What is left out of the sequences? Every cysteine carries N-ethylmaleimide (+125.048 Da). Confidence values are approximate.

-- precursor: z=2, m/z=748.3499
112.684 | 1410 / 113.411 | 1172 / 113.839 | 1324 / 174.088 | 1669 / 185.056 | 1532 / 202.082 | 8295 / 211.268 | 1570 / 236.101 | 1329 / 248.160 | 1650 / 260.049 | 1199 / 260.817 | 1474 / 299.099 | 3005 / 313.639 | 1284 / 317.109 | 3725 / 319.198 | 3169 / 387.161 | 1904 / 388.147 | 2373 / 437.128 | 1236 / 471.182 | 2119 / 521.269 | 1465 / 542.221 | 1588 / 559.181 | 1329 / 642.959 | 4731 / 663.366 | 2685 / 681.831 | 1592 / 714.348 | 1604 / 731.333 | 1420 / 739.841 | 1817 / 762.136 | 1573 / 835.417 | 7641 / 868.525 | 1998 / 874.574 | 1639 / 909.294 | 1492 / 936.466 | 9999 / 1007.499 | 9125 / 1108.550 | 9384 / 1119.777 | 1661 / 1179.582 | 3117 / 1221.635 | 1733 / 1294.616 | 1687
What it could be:
* NSN[Deamidated]ATATGDATATATK (confidence 0.98)
Mods: deamidation on N3; Elemental formula: C58H98N18O28; Error: +3.6 ppm; Backbone bonds with an ion: 9 of 15; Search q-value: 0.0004; From protein: Protein clueless (clu, A1ZAB5); Position in protein: 9-24; Protein's organism: Drosophila melanogaster
Explained peaks: 174.088 is a2; 185.056 is b2-NH3; 202.082 is b2; 248.160 is y2; 299.099 is b3-H2O; 317.109 is b3; 319.198 is y3; 388.147 is b4; 471.182 is b5-H2O; 542.221 is b6-H2O; 663.366 is y7; 739.841 is precursor-NH3++; 835.417 is y9; 936.466 is y10; 1007.499 is y11; 1108.550 is y12; 1179.582 is y13; 1294.616 is y14

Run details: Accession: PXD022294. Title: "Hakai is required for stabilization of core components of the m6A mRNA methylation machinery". Sample from Drosophila melanogaster. Sample conditions: strain: S2R+; material: cells; genotype: control knockdown (lacZ dsRNA). The digestion used trypsin. Fragmentation was carried out by HCD, with Q Exactive Plus as the instrument.